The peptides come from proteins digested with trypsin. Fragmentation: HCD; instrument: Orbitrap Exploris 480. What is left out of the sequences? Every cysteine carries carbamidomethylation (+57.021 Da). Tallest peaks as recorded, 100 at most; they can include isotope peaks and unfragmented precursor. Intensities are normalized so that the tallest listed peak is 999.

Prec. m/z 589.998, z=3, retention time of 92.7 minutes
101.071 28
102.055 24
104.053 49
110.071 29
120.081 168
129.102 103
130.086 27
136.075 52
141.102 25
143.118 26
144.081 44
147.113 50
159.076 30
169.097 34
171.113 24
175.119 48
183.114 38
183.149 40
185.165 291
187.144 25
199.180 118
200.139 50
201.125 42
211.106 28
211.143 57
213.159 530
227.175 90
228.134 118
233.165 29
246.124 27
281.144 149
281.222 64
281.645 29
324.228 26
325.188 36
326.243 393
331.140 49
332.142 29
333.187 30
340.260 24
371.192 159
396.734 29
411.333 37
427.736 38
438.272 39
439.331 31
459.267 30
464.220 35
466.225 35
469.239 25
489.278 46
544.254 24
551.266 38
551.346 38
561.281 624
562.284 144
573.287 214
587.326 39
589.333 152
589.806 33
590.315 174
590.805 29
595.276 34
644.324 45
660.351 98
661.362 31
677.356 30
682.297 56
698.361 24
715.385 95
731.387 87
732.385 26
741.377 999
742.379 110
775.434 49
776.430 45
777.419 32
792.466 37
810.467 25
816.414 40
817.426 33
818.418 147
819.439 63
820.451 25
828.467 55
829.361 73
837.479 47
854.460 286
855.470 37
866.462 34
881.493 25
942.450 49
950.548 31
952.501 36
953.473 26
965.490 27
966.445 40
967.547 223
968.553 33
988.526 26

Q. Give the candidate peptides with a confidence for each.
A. INPLIGATGLSAVPMASR
Chance of being right: 0.99
Other candidates: none found

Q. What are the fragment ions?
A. 104.053 imm(M), 175.119 y(1), 200.139 a(2), 211.106 b(2)-NH3, 228.134 b(2), 281.144 y(5)++, 281.645 y(5)++ isotope, 324.228 int. PLI, 325.188 b(3), 333.187 y(3), 438.272 b(4), 544.254 y(5)-NH3, 561.281 y(5), 562.284 y(5) isotope, 660.351 y(6), 731.387 y(7), 732.385 y(7) isotope, 818.418 y(8), 819.439 y(17)-NH3++, 837.479 b(9), 988.526 y(10)
Apparently also in the isolation window: VLILPAPAEEK/2 at m/z 590.35, with 147.113 y(1), 213.159 b(2), 326.243 b(3), 573.287 y(5), 644.324 y(6), 741.377 y(7), 854.460 y(8), 967.547 y(9)